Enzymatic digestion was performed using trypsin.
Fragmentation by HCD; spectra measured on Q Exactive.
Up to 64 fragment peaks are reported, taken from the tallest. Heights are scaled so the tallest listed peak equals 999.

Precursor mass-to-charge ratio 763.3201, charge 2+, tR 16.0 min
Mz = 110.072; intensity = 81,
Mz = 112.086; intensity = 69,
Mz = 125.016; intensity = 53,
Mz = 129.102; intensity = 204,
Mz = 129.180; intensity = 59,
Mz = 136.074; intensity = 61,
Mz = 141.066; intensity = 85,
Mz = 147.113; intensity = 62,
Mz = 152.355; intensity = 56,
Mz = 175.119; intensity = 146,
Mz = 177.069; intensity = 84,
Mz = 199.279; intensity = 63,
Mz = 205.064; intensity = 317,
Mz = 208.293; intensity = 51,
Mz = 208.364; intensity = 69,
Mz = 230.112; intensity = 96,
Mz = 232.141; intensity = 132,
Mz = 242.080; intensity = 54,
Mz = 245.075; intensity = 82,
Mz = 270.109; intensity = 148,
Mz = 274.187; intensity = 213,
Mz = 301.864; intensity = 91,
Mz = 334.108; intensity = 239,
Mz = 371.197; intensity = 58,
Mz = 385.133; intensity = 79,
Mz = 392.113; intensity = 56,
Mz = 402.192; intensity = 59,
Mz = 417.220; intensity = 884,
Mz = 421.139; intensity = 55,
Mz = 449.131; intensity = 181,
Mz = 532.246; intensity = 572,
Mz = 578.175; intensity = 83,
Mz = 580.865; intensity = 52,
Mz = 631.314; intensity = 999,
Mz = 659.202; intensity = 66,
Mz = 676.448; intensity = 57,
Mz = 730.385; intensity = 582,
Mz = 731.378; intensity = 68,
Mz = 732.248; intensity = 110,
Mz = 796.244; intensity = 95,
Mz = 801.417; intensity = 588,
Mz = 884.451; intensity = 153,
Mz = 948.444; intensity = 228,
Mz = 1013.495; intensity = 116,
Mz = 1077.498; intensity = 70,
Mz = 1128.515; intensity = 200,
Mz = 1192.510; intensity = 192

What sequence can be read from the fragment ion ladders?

The precursor ion (m/z 763.3201, charge 2+) has a neutral mass of 1524.626 Da.

Series: y; read from: C-terminus; start: water plus a proton (19.018):
y1 175.119: +156.101 = R
y2 232.141: +57.022 = G
y4 417.220: +185.079 = a gap consistent with A + N, or G + Q
y5 532.246: +115.026 = D
y6 631.314: +99.068 = V
y7 730.385: +99.071 = V
y8 801.417: +71.032 = A
y9 948.444: +147.027 = M(+15.99)
y10 1077.498: +129.054 = E
y11 1192.510: +115.012 = D
Last y -> MH+ (whole peptide): 333.12 = a gap consistent with M(+15.99) + W

Here is the b series, read from the N-terminus and starting from a proton (1.007):
b2 205.064: +204.057 = a gap consistent with G + M(+15.99)
b3 334.108: +129.044 = E
b4 449.131: +115.023 = D
b5 578.175: +129.044 = E
b7 796.244: +218.069 = a gap consistent with A + M(+15.99), or M + S

The steps fix <204.057>EDEM[Oxidation]AVVD<185.079>GR, where a mass stands for residues that they leave open.

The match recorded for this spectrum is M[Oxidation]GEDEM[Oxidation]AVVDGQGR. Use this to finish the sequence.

Gap 204.057 -> M[Oxidation]G (204.057)
Gap 185.079 -> GQ (185.080)
The peptide's calculated mass is 1524.618 Da.

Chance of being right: 0.99
What each peak is:
y6: 631.314
y4: 417.220
y8: 801.417
y7: 730.385
y5: 532.246
b2: 205.064
b3: 334.108
y9: 948.444
y11: 1192.510
b4: 449.131
y9-64: 884.451
b3-64: 270.109
y1: 175.119
y2: 232.141
y10-64: 1013.495
b7-64: 732.248
b7: 796.244
b2-64: 141.066
a2: 177.069
b5: 578.175
int. ED: 245.075
b4-64: 385.133
y10: 1077.498
Imm-R-17: 112.086
int. DEM[Oxidation]: 392.113
a4: 421.139